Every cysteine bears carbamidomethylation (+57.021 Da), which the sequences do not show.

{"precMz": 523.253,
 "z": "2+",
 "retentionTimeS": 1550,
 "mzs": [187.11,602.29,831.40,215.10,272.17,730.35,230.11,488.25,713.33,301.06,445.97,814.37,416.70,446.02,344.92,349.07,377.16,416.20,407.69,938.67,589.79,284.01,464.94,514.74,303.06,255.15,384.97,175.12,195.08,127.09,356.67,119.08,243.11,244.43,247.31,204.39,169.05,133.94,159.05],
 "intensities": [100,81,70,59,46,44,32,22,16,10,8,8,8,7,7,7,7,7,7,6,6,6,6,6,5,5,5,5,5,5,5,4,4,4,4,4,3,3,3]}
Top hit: DVTQNSEPR
Probability: 0.99
Lower-ranked matches: none
PTMs: none
Explained intensity: 81%
Organism: Homo sapiens
Observed mass: 1044.491 Da
Residues whose order the peaks leave open: D1-V2, S6-E7
Peak identities: y1 = 175.12, a2 = 187.11, b2 = 215.10, internal TQ = 230.11, internal QN = 243.11, y2-NH3 = 255.15, y2 = 272.17, y6-H2O^2 = 356.67, y7-NH3^2 = 407.69, y7^2 = 416.20, y4 = 488.25, precursor-NH3^2 = 514.74, y5 = 602.29, y6-NH3 = 713.33, y6 = 730.35, y7-NH3 = 814.37, y7 = 831.40

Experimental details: Derived from Homo sapiens. The peptide ions were fragmented by HCD.